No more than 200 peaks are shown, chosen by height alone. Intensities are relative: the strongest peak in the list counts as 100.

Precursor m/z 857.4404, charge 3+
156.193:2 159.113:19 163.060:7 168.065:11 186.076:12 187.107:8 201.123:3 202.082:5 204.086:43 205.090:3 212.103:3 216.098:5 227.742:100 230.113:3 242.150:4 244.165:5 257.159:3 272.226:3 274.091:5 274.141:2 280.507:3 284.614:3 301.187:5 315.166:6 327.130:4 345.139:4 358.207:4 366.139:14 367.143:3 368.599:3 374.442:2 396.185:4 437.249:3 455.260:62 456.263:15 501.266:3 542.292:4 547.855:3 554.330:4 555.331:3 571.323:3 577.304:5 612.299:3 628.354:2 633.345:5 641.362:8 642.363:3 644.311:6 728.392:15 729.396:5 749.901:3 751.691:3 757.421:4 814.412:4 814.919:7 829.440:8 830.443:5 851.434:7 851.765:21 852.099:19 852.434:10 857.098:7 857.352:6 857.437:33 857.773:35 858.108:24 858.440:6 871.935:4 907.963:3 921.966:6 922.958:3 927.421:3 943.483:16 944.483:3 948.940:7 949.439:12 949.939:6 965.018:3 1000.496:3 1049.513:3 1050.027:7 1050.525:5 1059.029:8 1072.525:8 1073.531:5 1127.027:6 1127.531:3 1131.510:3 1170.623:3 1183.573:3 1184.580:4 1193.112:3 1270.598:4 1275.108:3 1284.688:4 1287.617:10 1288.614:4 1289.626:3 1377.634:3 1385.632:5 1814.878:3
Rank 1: SVSNLQKPTQSISQENTSSVPGGPK
Reliability: almost certain
Mods: none; Formula: C107H180N32O41; Calculated monoisotopic mass: 2569.2984 Da; Backbone bonds with an ion: 16 of 24; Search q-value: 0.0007; Measured neutral mass: 2569.299 Da; Order not fixed by the main ion series: S1-V2, N4-L5, Q6-K7, P8-Q10, S11-I12, S13-Q14, P24-K25
Peak assignments:
159.113: a2
187.107: b2
201.123: SI internal
202.082: SN internal
212.103: PGG internal
216.098: QS internal
230.113: TQ internal
242.150: LQ internal
244.165: y2
257.159: QK internal
274.141: b3
301.187: y3
315.166: SNL internal
327.130: SQE-H2O internal
345.139: SQE internal
358.207: y4
455.260: y5
456.263: y5 isotope
501.266: b5
542.292: b10++
554.330: y6
555.331: y6 isotope
612.299: b6-NH3
633.345: b12-H2O++
641.362: y7
642.363: y7 isotope
644.311: y13++
728.392: y8
729.396: y8 isotope
749.901: b14++
757.421: b7
814.412: b15++
814.919: b15++ isotope
829.440: y9
830.443: y9 isotope
851.434: prec-H2O+++
851.765: prec-NH3+++
852.099: prec-NH3+++ isotope
852.434: prec-NH3+++ 2nd isotope
857.437: prec+++
857.773: prec+++ isotope
858.108: prec+++ 2nd isotope
858.440: prec+++ 3rd isotope
921.966: b17++
943.483: y10
944.483: y10 isotope
1049.513: b20-H2O++
1072.525: y11
1073.531: y11 isotope
1270.598: y13-NH3
1287.617: y13
1288.614: y13 isotope
1289.626: y13 2nd isotope

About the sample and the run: Digestion was done with trypsin. MS/MS fragmentation: HCD.